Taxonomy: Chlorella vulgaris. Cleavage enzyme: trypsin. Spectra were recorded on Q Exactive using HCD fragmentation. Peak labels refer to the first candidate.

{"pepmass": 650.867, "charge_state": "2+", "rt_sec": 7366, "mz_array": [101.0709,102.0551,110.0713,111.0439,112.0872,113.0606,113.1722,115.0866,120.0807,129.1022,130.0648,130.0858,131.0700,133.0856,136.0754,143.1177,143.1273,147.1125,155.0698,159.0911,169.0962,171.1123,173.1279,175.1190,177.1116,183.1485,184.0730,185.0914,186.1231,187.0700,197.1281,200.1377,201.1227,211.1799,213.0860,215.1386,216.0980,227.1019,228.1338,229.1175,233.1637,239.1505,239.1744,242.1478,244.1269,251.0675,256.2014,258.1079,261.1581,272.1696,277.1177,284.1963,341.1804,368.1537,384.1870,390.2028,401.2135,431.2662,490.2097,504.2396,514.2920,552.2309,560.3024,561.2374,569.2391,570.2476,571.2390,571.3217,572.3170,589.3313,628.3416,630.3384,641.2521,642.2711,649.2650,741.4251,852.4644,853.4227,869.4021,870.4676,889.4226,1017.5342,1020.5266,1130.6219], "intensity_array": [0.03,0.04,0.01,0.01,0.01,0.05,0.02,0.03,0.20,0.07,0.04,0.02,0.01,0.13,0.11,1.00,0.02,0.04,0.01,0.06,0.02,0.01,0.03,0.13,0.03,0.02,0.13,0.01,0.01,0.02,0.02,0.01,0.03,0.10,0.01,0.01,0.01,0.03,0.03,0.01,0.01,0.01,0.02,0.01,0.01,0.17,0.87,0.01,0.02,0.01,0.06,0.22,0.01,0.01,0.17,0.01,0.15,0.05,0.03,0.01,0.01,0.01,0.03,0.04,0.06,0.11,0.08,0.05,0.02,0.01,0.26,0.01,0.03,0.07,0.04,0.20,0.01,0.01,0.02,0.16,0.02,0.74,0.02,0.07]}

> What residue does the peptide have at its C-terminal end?
Arginine (R).

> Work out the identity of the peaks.
175.1190 [y1 +R], 401.2135 [y3 +PE], 514.2920 [y4 +I], 571.3217 [y5 +G], 628.3416 [y6 +G], 741.4251 [y7 +L], 870.4676 [y8 +E], 1017.5342 [y9 +F], 1130.6219 [y10 +I], 171.1123 [b1 +[Carbamidomethyl]-L], 284.1963 [b2 +I], 431.2662 [b3 +F], 560.3024 [b4 +E], 384.1870 [y3-17], 852.4644 [y8-18], 143.1177 [a1], 256.2014 [a2], 227.1019 [internal PE], 228.1338 [internal LGG], 233.1637 [internal IF-28], 261.1581 [internal IF], 277.1177 [internal FE], 390.2028 [internal IFE], 102.0551 [imm(E)], 112.0872 [imm(R-17)], 120.0807 [imm(F)]

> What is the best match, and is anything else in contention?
{"[Carbamidomethyl]-LIFELGGIPER": "85%"}